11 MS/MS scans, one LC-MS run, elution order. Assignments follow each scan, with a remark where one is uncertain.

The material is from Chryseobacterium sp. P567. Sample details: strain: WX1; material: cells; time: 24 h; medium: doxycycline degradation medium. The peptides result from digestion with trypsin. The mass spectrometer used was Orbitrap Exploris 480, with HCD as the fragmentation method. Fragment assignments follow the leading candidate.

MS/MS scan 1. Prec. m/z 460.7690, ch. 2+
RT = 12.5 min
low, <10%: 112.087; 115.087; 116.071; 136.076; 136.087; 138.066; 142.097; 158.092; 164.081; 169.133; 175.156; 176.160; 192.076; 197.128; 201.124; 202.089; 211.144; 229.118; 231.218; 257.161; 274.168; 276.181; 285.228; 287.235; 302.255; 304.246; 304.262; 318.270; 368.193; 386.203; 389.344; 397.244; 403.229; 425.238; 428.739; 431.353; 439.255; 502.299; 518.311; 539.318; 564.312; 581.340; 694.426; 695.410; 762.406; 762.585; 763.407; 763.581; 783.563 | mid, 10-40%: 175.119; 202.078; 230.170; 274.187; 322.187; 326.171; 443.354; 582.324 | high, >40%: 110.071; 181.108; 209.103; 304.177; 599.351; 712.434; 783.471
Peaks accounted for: 175.119 (y(1)), 274.187 (y(2)), 403.229 (y(3)), 502.299 (y(4)), 599.351 (y(5)), 712.434 (y(6)), 783.471 (y(7)), 209.103 (b(2)), 322.187 (b(3)), 518.311 (b(5)), 158.092 (y(1)-17), 257.161 (y(2)-17), 386.203 (y(3)-17), 581.340 (y(5)-18), 582.324 (y(5)-17), 694.426 (y(6)-18), 695.410 (y(6)-17), 304.177 (b(3)-18), 181.108 (a(2)), 169.133 (internal PV-28), 197.128 (internal PV), 201.124 (internal VE-28), 211.144 (internal IP), 229.118 (internal VE), 326.171 (internal PVE), 425.238 (internal PVEV), 439.255 (internal IPVE), 110.071 (imm(H)), 112.087 (imm(R-17))
Best match: HAIPVEVR, firm
Calculated monoisotopic mass: 919.5240 Da

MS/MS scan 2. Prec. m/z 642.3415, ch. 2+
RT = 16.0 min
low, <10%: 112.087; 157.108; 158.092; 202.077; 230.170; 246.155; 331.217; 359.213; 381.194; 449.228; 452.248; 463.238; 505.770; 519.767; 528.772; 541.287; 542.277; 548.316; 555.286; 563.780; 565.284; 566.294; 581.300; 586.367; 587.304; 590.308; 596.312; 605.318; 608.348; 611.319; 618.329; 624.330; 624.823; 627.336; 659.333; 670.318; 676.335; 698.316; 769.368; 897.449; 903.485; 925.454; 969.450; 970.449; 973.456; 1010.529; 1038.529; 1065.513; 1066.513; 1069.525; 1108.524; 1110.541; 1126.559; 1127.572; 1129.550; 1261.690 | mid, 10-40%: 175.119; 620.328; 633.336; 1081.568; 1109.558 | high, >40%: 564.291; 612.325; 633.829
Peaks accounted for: 175.119 (y(1)), 246.155 (y(2)), 586.367 (y(6)), 903.485 (y(9)), 452.248 (y(9)^2+), 381.194 (b(1)), 698.316 (b(4)), 1038.529 (b(8)), 1109.558 (b(9)), 157.108 (y(1)-18), 158.092 (y(1)-17), 670.318 (a(4)), 1010.529 (a(8)), 1081.568 (a(9)), 633.336 (precursor-18^2+), 633.829 (precursor-17^2+), 112.087 (imm(R-17)), 230.170 (intact tag)
Best match: [TMT6plex]-ESTEGAVIAR with a sodium ion in place of a proton (+21.982 Da); the site is not settled, good

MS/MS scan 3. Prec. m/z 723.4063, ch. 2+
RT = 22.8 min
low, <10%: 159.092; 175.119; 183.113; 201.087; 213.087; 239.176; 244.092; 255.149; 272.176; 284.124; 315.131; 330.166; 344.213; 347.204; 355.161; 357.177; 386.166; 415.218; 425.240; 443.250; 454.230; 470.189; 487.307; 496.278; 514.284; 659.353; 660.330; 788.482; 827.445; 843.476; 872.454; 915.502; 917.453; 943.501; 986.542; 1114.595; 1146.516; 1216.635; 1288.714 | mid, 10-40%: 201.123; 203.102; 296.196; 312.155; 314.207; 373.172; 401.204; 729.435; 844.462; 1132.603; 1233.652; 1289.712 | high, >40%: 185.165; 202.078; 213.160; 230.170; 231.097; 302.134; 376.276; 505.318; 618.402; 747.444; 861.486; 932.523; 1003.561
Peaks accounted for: 376.276 (y(1)), 505.318 (y(2)), 618.402 (y(3)), 747.444 (y(4)), 861.486 (y(5)), 932.523 (y(6)), 1003.561 (y(7)), 1132.603 (y(8)), 1233.652 (y(9)), 213.160 (b(2)), 314.207 (b(3)), 443.250 (b(4)), 514.284 (b(5)), 487.307 (y(2)-18), 729.435 (y(4)-18), 843.476 (y(5)-18), 844.462 (y(5)-17), 915.502 (y(6)-17), 986.542 (y(7)-17), 1114.595 (y(8)-18), 1216.635 (y(9)-17), 296.196 (b(3)-18), 425.240 (b(4)-18), 496.278 (b(5)-18), 185.165 (a(2)), 183.113 (internal VT-18), 201.087 (internal EA), 201.123 (internal VT), 203.102 (internal TE-28), 213.087 (internal TE-18), 231.097 (internal TE), 244.092 (internal NE), 284.124 (internal TEA-18), 302.134 (internal TEA), 312.155 (internal VTE-18), 315.131 (internal ANE), 330.166 (internal VTE), 357.177 (internal NEL), 373.172 (internal TEAA), 386.166 (internal EAAN), 401.204 (internal VTEA), 230.170 (intact tag)
Best match: IVTEAANELEK[TMT6plex], firm
Calculated monoisotopic mass: 1444.7976 Da

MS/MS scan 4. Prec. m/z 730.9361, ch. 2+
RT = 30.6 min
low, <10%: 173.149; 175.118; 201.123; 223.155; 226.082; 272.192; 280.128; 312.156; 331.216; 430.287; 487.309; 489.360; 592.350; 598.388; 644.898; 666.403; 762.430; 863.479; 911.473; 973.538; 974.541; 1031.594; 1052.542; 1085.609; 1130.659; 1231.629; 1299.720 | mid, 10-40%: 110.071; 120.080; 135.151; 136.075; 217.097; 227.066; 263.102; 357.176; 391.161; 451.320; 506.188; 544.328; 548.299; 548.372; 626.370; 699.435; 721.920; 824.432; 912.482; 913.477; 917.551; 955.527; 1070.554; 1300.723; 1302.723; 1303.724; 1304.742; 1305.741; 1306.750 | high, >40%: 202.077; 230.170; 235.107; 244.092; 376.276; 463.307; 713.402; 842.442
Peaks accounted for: 376.276 (y(1)), 489.360 (y(2)), 917.551 (y(6)), 1031.594 (y(7)), 1130.659 (y(8)), 331.216 (b(1)), 430.287 (b(2)), 544.328 (b(3)), 1085.609 (b(8)), 230.170 (intact tag)
Best match: [TMT6plex]-TVNPETTIK[TMT6plex], tentative

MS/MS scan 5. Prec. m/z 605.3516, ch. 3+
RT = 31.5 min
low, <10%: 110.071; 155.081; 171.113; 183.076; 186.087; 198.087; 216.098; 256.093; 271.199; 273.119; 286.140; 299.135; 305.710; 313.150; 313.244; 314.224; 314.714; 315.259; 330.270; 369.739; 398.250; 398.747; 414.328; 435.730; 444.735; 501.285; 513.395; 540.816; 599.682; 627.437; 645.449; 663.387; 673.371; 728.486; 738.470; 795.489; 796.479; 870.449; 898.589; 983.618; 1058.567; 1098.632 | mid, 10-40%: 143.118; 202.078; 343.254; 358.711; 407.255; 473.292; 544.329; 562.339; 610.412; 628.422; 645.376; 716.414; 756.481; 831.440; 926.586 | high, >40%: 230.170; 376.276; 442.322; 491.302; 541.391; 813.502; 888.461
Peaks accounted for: 376.276 (y(1)), 491.302 (y(2)), 562.339 (y(3)), 645.376 (y(4)), 716.414 (y(5)), 358.711 (y(5)^2+), 831.440 (y(6)), 888.461 (y(7)), 444.735 (y(7)^2+), 1058.567 (y(9)), 343.254 (b(1)), 442.322 (b(2)), 541.391 (b(3)), 628.422 (b(4)), 756.481 (b(5)), 813.502 (b(6)), 926.586 (b(7)), 1098.632 (b(9)), 473.292 (y(2)-18), 544.329 (y(3)-18), 870.449 (y(7)-18), 435.730 (y(7)-18^2+), 610.412 (b(4)-18), 738.470 (b(5)-18), 795.489 (b(6)-18), 796.479 (b(6)-17), 315.259 (a(1)), 414.328 (a(2)), 513.395 (a(3)), 728.486 (a(5)), 898.589 (a(7)), 599.682 (precursor-17^3+), 143.118 (internal GL-28), 155.081 (internal AT[Dehydrated]), 171.113 (internal GL), 186.087 (internal QG), 198.087 (internal SQ-18), 216.098 (internal SQ), 273.119 (internal SQG), 286.140 (internal LGD), 230.170 (intact tag)
Best match: [TMT6plex]-IVVSQGLGDAT[Dehydrated]ADK[TMT6plex], good
Calculated monoisotopic mass: 1813.0351 Da; From protein: Large ribosomal subunit protein uL5 (rplE, A0A1Z3W7G2)

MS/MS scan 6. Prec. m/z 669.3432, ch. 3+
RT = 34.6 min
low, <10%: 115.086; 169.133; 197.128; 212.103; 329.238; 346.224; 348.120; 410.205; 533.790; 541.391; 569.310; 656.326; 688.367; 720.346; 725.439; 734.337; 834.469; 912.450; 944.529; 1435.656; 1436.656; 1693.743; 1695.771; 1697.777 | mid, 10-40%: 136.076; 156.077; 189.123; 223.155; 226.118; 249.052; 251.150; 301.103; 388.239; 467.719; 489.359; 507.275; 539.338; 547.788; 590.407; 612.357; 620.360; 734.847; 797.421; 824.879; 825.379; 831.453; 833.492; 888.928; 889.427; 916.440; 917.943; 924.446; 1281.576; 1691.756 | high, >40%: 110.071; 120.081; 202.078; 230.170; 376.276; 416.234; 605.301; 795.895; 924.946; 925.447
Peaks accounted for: 376.276 (y(1)), 539.338 (y(2)), 797.421 (y(4)), 912.450 (y(5)), 1281.576 (y(8)), 795.895 (y(11)^2+), 416.234 (b(2)), 612.357 (b(4)), 725.439 (b(5)), 388.239 (a(2)), 120.081 (imm(F)), 136.076 (imm(Y)), 230.170 (intact tag)
Best match: [TMT6plex]-GEPVIFAEDEEYK[TMT6plex] with a sodium ion in place of a proton (+21.982 Da); the site is not settled, good

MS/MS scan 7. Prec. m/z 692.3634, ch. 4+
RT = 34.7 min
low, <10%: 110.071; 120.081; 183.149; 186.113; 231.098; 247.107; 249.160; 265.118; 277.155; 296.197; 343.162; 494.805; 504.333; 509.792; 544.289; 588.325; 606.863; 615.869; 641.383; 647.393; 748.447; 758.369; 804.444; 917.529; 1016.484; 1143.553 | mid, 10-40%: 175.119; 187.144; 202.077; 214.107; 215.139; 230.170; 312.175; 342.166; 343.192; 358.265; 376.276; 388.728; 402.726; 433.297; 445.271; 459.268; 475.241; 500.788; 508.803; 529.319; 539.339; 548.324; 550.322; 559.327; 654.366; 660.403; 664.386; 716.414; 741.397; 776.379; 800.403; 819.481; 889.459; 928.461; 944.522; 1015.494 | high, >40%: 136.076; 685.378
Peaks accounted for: 175.119 (y(1)), 312.175 (y(2)), 475.241 (y(3)), 588.325 (y(4)), 685.378 (y(5)), 343.192 (y(5)^2+), 800.403 (y(6)), 928.461 (y(7)), 1015.494 (y(8)), 1143.553 (y(9)), 358.265 (b(1)), 641.383 (b(4)), 804.444 (b(5)), 402.726 (b(5)^2+), 917.529 (b(6)), 459.268 (b(6)^2+), 508.803 (b(7)^2+), 559.327 (b(8)^2+), 615.869 (b(9)^2+), 550.322 (b(8)-18^2+), 606.863 (b(9)-18^2+), 187.144 (internal TL-28), 215.139 (internal TL), 231.098 (internal TE), 247.107 (internal YT-18), 249.160 (internal YL-28), 265.118 (internal YT), 277.155 (internal YL), 110.071 (imm(H)), 136.076 (imm(Y)), 230.170 (intact tag)
Best match: [TMT6plex]-KPGEYLVTLYTEQSQDPIYHR, good; K[TMT6plex]PGEYLVTLYTEQSQDPIYHR, speculative
Same sequence; the site is what is uncertain.
Calculated monoisotopic mass: 2765.4227 Da; From protein: PKD domain-containing protein (EU348_11675, A0A411DN53)

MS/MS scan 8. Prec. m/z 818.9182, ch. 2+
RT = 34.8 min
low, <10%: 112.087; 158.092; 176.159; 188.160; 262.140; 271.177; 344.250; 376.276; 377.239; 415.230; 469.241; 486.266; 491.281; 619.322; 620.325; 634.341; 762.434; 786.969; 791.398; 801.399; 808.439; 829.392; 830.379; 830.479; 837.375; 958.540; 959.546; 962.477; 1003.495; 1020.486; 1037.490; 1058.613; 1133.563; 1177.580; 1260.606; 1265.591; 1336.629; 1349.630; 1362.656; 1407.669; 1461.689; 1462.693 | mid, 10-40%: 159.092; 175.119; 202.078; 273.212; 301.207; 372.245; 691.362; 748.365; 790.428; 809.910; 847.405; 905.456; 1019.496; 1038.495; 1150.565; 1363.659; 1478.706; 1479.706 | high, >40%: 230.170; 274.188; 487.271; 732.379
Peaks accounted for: 175.119 (y(1)), 274.188 (y(2)), 486.266 (y(4)), 377.239 (b(1)), 491.281 (b(2)), 620.325 (b(3)), 837.375 (b(5)), 1037.490 (b(7)), 1150.565 (b(8)), 1362.656 (b(10)), 158.092 (y(1)-17), 469.241 (y(4)-17), 809.910 (precursor-17^2+), 112.087 (imm(R-17)), 230.170 (intact tag), 1038.495 (b(7) isotope), 1363.659 (b(10) isotope)
Best match: [TMT6plex]-FNEGC[Carbamidomethyl]LSIPDVR isolated at M+1, good
Calculated monoisotopic mass: 1634.8289 Da

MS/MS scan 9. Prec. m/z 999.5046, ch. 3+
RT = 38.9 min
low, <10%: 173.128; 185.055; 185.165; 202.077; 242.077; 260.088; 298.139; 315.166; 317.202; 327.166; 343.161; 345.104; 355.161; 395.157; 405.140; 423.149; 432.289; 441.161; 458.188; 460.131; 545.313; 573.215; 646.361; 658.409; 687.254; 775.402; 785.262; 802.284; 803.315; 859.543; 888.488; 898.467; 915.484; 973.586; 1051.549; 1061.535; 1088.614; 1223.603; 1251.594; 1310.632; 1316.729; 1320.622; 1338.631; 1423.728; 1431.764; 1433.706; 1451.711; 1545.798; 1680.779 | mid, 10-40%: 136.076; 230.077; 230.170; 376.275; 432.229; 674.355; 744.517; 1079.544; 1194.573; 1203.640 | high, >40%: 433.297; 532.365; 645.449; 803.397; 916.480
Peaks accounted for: 376.275 (y(1)), 433.297 (y(2)), 532.365 (y(3)), 645.449 (y(4)), 744.517 (y(5)), 859.543 (y(6)), 973.586 (y(7)), 1088.614 (y(8)), 1203.640 (y(9)), 1316.729 (y(10)), 1431.764 (y(11)), 1545.798 (y(12)), 317.202 (b(1)), 432.229 (b(2)), 545.313 (b(3)), 674.355 (b(4)), 803.397 (b(5)), 916.480 (b(6)), 1079.544 (b(7)), 1194.573 (b(8)), 1251.594 (b(9)), 1338.631 (b(10)), 1451.711 (b(11)), 1680.779 (b(13)), 898.467 (b(6)-18), 1061.535 (b(7)-18), 1320.622 (b(10)-18), 1433.706 (b(11)-18), 646.361 (a(4)), 775.402 (a(5)), 888.488 (a(6)), 1051.549 (a(7)), 1223.603 (a(9)), 1310.632 (a(10)), 230.077 (internal NN[Deamidated]), 242.077 (internal N[Deamidated]GS-18), 260.088 (internal N[Deamidated]GS), 315.166 (internal SLN), 343.161 (internal LNN[Deamidated]), 345.104 (internal DDN), 423.149 (internal YN[Deamidated]GS), 458.188 (internal NN[Deamidated]LD), 460.131 (internal DDND), 136.076 (imm(Y)), 230.170 (intact tag)
Best match: [TMT6plex]-SDLEEIYN[Deamidated]GSLNN[Deamidated]LDDNDVLVGK[TMT6plex], good; [TMT6plex]-SDLEEIYN[Deamidated]GSLN[Deamidated]NLDDNDVLVGK[TMT6plex], speculative
Same sequence; the site is what is uncertain.
Calculated monoisotopic mass: 2995.4916 Da

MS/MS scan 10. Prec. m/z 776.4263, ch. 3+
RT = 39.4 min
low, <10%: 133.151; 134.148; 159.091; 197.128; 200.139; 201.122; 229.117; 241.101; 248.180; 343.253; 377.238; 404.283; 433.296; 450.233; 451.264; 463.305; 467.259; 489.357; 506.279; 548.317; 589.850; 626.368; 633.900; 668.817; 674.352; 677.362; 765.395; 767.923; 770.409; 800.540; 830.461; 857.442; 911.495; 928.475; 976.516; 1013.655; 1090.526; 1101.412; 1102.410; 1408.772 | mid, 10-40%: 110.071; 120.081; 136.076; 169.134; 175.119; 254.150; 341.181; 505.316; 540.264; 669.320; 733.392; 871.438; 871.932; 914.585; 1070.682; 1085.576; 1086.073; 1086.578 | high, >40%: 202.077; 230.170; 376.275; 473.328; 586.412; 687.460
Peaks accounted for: 376.275 (y(1)), 473.328 (y(2)), 586.412 (y(3)), 1408.772 (y(10)), 911.495 (y(13)^2+), 377.238 (b(1)), 506.279 (b(2)), 871.438 (b(12)^2+), 976.516 (b(14)^2+), 770.409 (precursor-18^3+), 110.071 (imm(H)), 120.081 (imm(F)), 136.076 (imm(Y)), 230.170 (intact tag), 871.932 (b(12)^2+ isotope)
Best match: [TMT6plex]-FEYHITESQLLEIPK[TMT6plex] + a sodium ion in place of a proton (+21.982 Da) (site open), speculative

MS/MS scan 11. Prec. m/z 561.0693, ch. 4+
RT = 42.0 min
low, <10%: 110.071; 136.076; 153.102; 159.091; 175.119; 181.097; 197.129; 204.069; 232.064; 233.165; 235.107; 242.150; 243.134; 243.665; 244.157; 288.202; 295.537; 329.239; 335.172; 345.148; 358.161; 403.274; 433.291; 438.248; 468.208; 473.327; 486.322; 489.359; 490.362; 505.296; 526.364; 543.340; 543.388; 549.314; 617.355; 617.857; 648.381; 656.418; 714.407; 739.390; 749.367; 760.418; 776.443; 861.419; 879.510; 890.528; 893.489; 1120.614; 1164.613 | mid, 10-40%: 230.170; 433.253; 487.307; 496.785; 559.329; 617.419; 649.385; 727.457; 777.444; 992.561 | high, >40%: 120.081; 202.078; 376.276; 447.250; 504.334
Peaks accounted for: 376.276 (y(1)), 504.334 (y(2)), 617.419 (y(3)), 879.510 (y(5)), 329.239 (b(1)), 559.329 (b(3)), 893.489 (b(7)), 992.561 (b(8)), 1120.614 (b(9)), 486.322 (y(2)-18), 487.307 (y(2)-17), 244.157 (y(2)-17^2+), 714.407 (y(10)-18^2+), 153.102 (internal T[Dehydrated]P-28), 181.097 (internal T[Dehydrated]P), 197.129 (internal PV), 242.150 (internal QL), 243.134 (internal LE), 335.172 (internal PGT[Dehydrated]P), 358.161 (internal LED), 120.081 (imm(F)), 230.170 (intact tag)
Best match: [TMT6plex]-VTEPGT[Dehydrated]PVQLEDFLQK[TMT6plex], tentative; [TMT6plex]-VTEPGT[Dehydrated]PVQIEDFLQK[TMT6plex], tentative
I/L variants: identical fragment masses.